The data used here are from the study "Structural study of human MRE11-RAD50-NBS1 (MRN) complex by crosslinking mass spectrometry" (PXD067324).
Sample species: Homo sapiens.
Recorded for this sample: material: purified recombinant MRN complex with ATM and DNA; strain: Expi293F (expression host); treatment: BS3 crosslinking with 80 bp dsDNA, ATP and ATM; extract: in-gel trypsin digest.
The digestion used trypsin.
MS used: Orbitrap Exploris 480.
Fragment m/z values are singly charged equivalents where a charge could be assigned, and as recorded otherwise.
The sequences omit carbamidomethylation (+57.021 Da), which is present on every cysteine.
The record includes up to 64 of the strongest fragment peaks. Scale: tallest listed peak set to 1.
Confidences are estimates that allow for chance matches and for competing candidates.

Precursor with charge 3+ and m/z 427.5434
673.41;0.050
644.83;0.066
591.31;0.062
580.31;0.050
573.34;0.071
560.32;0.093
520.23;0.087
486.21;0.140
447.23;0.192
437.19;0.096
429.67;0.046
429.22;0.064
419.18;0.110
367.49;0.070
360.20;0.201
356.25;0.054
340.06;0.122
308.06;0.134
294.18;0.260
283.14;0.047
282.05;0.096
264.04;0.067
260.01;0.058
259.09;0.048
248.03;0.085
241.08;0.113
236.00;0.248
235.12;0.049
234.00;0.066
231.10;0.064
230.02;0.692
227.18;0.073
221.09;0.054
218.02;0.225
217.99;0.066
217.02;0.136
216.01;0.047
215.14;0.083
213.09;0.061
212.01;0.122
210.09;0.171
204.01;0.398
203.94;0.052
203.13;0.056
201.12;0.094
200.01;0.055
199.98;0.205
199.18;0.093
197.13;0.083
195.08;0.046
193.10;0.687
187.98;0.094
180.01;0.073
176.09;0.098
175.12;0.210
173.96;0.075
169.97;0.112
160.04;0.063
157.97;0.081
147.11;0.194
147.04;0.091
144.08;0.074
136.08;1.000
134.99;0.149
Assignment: GYEEEIIH(+15.99)FK
Certainty: 0.75
Next best: another sequence or form - 0.25
Measured neutral mass: 1279.608 Da
Annotated peaks:
m/z 136.08: immonium Y
m/z 193.10: a2
m/z 294.18: y2
m/z 147.11: y1
m/z 447.23: y3
m/z 560.32: y4
m/z 429.22: y3-H2O
m/z 221.09: b2
m/z 673.41: y5